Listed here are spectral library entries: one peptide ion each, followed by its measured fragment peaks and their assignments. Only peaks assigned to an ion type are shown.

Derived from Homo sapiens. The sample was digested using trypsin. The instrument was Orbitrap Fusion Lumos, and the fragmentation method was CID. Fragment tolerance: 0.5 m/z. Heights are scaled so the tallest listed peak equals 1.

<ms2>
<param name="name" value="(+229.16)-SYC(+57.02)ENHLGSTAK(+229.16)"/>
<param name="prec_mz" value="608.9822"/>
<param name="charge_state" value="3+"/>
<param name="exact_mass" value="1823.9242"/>
<MZ>376.4 447.3 471.9 510.9 528.9 548.4 549.5 567.4 595.9 603.2 630.5 635.4 639.4 674.5 681.0 689.9 692.5 693.5 725.4 769.4 805.6 806.5 883.4 884.4 1003.5 1020.4</MZ>
<RelativeIntensity>0.109 0.160 0.049 0.991 0.077 0.138 0.013 0.597 0.194 0.139 0.097 0.150 0.069 0.057 0.098 0.044 1.000 0.065 0.040 0.112 0.237 0.022 0.224 0.022 0.021 0.058</RelativeIntensity>
<label>"y(1)" "y(2)" "y(7)²⁺" "b(6)²⁺" "y(8)²⁺" "y(3)" "y(3)+i" "b(7)²⁺" "b(8)²⁺" "parent-H2O³⁺" "b(9)-H2O²⁺" "y(4)" "b(9)²⁺" "y(5)-H2O" "b(10)-H2O²⁺" "b(10)²⁺" "y(5)" "y(5)+i" "b(11)²⁺" "b(4)" "y(6)" "y(6)+i" "b(5)" "b(5)+i" "b(6)-NH3" "b(6)"</label>
</ms2>
Match confidence: almost certain, 99%

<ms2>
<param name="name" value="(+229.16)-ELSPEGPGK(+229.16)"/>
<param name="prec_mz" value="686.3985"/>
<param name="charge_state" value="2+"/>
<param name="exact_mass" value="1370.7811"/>
<MZ>331.3 359.2 376.3 407.3 433.4 444.3 472.3 530.4 541.4 559.4 587.4 588.4 656.3 677.4 698.5 716.4 757.5 785.5 813.6 814.6 842.5 882.5 900.6 1013.7 1014.6</MZ>
<RelativeIntensity>0.079 0.308 0.089 0.026 0.025 0.090 0.339 0.199 0.083 0.745 0.675 0.022 0.049 0.291 0.027 0.067 0.052 0.463 1.000 0.036 0.131 0.024 0.384 0.314 0.061</RelativeIntensity>
<label>"a(1)" "b(1)" "y(1)" "y(6)²⁺" "y(2)" "a(2)" "b(2)" "y(3)" "b(3)-H2O" "b(3)" "y(4)" "y(4)+i" "b(4)" "parent-H2O²⁺" "y(5)-H2O" "y(5)" "a(5)" "b(5)" "y(6)" "y(6)+i" "b(6)" "y(7)-H2O" "y(7)" "y(8)" "y(8)+i"</label>
</ms2>
Match confidence: almost certain, 99%

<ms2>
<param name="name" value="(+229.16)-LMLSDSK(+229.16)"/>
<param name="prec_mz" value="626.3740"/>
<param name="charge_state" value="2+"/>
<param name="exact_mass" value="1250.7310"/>
<MZ>315.3 343.3 376.3 463.4 464.4 474.4 559.4 561.4 578.4 587.5 588.4 617.5 665.4 674.5 771.4 778.5 779.5 789.5 876.6 909.6 910.4</MZ>
<RelativeIntensity>0.088 0.218 0.081 1.000 0.018 0.284 0.043 0.022 0.078 0.231 0.024 0.214 0.283 0.077 0.020 0.250 0.016 0.979 0.056 0.446 0.025</RelativeIntensity>
<label>"a(1)" "b(1)" "y(1)" "y(2)" "y(2)+i" "b(2)" "a(3)" "y(3)-NH3" "y(3)" "b(3)" "b(3)+i" "parent-H2O²⁺" "y(4)" "b(4)" "b(5)-H2O" "y(5)" "y(5)+i" "b(5)" "b(6)" "y(6)" "y(6)+i"</label>
</ms2>
Match confidence: almost certain, 99%